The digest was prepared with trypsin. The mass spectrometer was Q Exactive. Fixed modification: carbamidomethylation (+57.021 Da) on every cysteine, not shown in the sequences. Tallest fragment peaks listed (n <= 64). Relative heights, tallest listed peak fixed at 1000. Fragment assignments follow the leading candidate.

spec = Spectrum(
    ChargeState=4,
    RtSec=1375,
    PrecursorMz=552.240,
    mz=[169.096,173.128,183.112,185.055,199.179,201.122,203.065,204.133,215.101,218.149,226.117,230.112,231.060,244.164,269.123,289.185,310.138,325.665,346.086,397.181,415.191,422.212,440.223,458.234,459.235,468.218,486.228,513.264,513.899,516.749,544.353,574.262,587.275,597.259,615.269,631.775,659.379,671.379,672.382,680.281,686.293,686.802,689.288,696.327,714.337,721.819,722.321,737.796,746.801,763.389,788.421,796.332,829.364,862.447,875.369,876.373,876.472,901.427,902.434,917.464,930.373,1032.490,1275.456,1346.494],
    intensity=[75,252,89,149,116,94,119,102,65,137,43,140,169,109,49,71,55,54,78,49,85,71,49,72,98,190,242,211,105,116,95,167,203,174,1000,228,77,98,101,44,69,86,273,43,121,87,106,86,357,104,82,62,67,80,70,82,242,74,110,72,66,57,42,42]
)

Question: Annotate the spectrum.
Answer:
201.122  y2-NH3
203.065  internal DD-CO
215.101  internal VD
218.149  y2
231.060  internal DD
269.123  b2-NH3
289.185  y3
346.086  internal DDD
397.181  b3-H2O
415.191  b3
458.234  a4
459.235  y8²⁺
468.218  b4-H2O
486.228  b4
516.749  y9²⁺
544.353  y5
574.262  y10²⁺
587.275  a5
597.259  b5-H2O
615.269  b5
631.775  y11²⁺
659.379  y6
680.281  y12-H2O²⁺
689.288  y12²⁺
696.327  b6-H2O
714.337  b6
737.796  y13-H2O²⁺
746.801  y13²⁺
788.421  y7
796.332  y14²⁺
829.364  b7
917.464  y8
1032.490  y9

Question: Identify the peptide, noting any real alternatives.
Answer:
  EREAEVDDDDDEEDRVAAK (99%)

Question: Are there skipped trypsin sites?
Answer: Missed cleavages: 2; C-terminal to R2 and R15.

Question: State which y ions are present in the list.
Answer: y2, y3, y5, y6, y7, y8, y9, y10, y11, y12, y13 and y14.

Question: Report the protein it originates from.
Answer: Ubiquitin carboxyl-terminal hydrolase 39 (USP39, A0A671UVL9), residues 8 to 26.

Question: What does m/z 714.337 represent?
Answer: It is b6 at m/z 714.337: the first 6 residues (EREAEV), charge 1+.